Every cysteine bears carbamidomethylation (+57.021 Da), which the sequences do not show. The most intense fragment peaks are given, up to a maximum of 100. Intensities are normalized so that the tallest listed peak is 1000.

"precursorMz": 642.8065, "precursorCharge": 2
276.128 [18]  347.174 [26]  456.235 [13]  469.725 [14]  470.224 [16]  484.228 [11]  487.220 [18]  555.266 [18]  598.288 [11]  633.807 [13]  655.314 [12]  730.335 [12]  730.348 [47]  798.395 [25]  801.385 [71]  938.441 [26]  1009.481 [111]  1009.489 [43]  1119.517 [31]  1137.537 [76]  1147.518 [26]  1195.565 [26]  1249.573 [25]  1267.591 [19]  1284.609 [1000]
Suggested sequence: FQAHASRPAGDGA
Estimated confidence: 99%
Monoisotopic mass: 1283.6007 Da; Error: -1.7 ppm; Matched intensity: 91%; Bonds covered: 7 of 12; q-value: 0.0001; Source protein: FAD assembly factor SdhE (CCNA_01921, A0A0H3CAN3); Neutral mass: 1283.598 Da
Fragment assignments:
y6: 487.220
y8: 730.348
y9: 801.385
y10: 938.441
y10++: 469.725
y11: 1009.481
y12: 1137.537
b3: 347.174
b4: 484.228
b5: 555.266
b7: 798.395
b12: 1195.565
b12++: 598.288
y12-H2O: 1119.517
a4: 456.235
precursor-H2O++: 633.807
precursor: 1284.609
y10++ isotope: 470.224

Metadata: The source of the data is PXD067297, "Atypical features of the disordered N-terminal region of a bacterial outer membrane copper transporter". The sample under study is from Caulobacter vibrioides NA1000. Recorded for this sample: strain: NA1000; medium: PYE. The proteins underwent trypsin digestion. MS/MS acquired on timsTOF Pro.